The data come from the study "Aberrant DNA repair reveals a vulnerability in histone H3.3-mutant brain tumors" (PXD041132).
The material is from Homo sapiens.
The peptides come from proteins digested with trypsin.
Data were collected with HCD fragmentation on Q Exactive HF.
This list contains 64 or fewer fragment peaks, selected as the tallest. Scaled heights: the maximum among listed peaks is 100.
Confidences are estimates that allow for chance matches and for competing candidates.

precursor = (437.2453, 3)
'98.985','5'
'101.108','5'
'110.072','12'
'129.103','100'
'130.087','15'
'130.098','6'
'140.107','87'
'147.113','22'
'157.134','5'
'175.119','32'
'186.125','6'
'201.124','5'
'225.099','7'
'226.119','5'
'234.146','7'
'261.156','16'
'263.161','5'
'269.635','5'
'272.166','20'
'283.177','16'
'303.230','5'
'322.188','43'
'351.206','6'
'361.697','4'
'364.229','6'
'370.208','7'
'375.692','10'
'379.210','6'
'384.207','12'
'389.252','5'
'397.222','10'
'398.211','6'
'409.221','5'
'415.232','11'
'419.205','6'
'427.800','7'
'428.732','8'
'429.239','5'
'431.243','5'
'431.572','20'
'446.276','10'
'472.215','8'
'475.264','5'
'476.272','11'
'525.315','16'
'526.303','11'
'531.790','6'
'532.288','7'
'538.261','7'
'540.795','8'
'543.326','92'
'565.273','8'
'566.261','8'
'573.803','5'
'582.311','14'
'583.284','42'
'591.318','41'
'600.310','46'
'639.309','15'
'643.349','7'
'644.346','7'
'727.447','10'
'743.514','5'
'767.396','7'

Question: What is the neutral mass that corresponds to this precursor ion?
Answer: A neutral mass of 1308.714 Da follows from (m/z − 1.00728) × 3.

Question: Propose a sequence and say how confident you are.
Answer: KTESHK[Propionyl]PGKNK
Confidence: 90%

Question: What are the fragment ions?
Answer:
y1 147.113
y2 261.156
y3 389.252
y4 446.276
y5 543.326
y5^2+ 272.166
y6 727.447
y6^2+ 364.229
y8^2+ 476.272
y9^2+ 540.795
y10^2+ 591.318
b5 583.284
b6^2+ 384.207
b10^2+ 582.311
y1-H2O 129.103
y1-NH3 130.087
y5-NH3 526.303
y9-H2O^2+ 531.790
b5-H2O 565.273
b5-NH3 566.261
b6-NH3^2+ 375.692
b10-NH3^2+ 573.803
a1 101.108
parent-H2O^3+ 431.243
parent-NH3^3+ 431.572
internal-GK 186.125
internal-SH 225.099
internal-PGK 283.177
internal-HK[Propionyl] 322.188
internal-PGKN 397.222
internal-SHK[Propionyl] 409.221
internal-ESHK[Propionyl] 538.261
Imm-H 110.072
y9-H2O^2+ isotope 532.288

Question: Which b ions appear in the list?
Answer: b5, b6 and b10.

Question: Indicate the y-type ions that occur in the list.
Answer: y1, y2, y3, y4, y5, y6, y8, y9 and y10.

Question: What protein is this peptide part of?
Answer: Histone H2A type 2-B (H2AC21, Q8IUE6), residues 120 to 130.

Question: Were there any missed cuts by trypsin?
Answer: Missed after K1 and K9; count 2.